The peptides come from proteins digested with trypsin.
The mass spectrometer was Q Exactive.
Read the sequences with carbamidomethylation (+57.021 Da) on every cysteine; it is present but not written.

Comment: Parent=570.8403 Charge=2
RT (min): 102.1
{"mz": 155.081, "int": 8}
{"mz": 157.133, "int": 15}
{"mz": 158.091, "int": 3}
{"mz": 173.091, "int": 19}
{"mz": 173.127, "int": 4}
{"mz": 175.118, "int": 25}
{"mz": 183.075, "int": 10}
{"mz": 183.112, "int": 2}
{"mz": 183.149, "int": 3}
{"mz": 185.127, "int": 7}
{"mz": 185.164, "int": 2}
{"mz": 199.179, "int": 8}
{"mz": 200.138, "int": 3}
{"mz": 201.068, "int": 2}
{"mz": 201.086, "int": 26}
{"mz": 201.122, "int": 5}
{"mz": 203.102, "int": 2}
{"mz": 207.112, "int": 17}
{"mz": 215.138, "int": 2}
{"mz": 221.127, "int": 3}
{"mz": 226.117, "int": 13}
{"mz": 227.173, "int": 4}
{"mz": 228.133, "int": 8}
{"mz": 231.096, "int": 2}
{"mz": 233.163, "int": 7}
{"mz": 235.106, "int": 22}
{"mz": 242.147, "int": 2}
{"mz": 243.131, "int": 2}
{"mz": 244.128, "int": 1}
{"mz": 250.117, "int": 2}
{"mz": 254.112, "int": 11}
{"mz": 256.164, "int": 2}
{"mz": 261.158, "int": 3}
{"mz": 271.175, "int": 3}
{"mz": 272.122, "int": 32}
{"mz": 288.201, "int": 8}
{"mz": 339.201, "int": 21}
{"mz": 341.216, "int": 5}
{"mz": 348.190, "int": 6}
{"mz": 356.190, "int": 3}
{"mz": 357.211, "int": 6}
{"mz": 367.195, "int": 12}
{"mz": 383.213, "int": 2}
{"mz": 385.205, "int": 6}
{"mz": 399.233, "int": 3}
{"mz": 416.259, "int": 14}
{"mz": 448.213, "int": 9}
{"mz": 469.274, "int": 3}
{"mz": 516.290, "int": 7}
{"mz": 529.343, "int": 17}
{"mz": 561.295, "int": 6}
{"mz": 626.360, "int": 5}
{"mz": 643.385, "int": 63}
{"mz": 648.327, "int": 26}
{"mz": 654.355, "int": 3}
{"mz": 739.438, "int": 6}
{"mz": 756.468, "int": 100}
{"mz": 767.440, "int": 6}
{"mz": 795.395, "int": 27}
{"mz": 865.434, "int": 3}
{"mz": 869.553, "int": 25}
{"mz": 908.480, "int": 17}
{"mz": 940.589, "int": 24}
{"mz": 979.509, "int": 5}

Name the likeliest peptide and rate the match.
1) EAAILNLQLR	99%

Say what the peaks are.
157.133 is int(AI-CO); 158.091 is y1-NH3; 173.091 is a2; 175.118 is y1; 183.075 is b2-H2O; 185.127 is int(AI); 199.179 is int(IL-CO); 200.138 is int(LN-CO); 201.086 is b2; 227.173 is int(IL); 228.133 is int(LN); 242.147 is int(LQ); 244.128 is a3; 254.112 is b3-H2O; 256.164 is int(AAI); 271.175 is y2-NH3; 272.122 is b3; 288.201 is y2; 341.216 is int(ILN); 356.190 is int(NLQ); 357.211 is a4; 367.195 is b4-H2O; 385.205 is b4; 399.233 is y3-NH3; 416.259 is y3; 469.274 is int(LNLQ); 529.343 is y4; 626.360 is y5-NH3; 643.385 is y5; 739.438 is y6-NH3; 756.468 is y6; 869.553 is y7; 940.589 is y8

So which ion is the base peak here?
The ion at m/z 756.468 is y6, corresponding to the last 6 residues (LNLQLR), charge 1+.

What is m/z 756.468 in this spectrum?
m/z: 756.468 | Ion: y6 | Description: the last 6 residues (LNLQLR), charge 1+

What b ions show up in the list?
b2, b3 and b4.